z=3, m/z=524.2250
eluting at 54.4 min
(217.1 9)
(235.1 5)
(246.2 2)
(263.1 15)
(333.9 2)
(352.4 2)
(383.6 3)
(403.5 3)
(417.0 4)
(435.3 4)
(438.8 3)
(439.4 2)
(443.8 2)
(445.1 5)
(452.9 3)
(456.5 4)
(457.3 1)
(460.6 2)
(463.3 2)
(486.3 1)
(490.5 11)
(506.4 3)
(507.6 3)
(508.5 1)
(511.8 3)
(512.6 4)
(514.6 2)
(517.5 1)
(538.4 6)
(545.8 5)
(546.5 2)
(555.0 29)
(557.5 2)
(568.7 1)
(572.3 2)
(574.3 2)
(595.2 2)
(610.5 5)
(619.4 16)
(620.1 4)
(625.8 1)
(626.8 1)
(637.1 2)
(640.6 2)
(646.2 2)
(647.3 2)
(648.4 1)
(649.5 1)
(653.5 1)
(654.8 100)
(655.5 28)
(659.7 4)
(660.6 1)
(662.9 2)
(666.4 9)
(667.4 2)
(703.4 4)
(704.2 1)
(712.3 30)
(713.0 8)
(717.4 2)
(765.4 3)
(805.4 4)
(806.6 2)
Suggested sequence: FDAEEFEMHPYR
Match confidence: firm, 99%
Other candidates: n/a
Formula: C71H95N17O22S
Calculated monoisotopic mass: 1569.6558 Da
Precursor error: -1.7 ppm
Intensity explained: 54%
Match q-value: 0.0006
Precursor neutral mass: 1569.653 Da
Residues the ladder does not order: F6-E7, H9-R12
Annotated peaks:
m/z 235.1: a2
m/z 263.1: b2
m/z 490.5: y7 2+
m/z 555.0: y8 2+
m/z 572.3: y4
m/z 619.4: y9 2+
m/z 654.8: y10 2+
m/z 703.4: y5
m/z 704.2: y5 isotope
m/z 712.3: y11 2+

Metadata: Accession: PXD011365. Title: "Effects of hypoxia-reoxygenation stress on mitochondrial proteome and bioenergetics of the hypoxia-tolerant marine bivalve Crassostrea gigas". organism=Magallana gigas. Sample details: material: gill mitochondria. Cleavage enzyme: trypsin. Fragmentation type: CID. Fragments were measured at unit resolution, so match them within 0.5 m/z.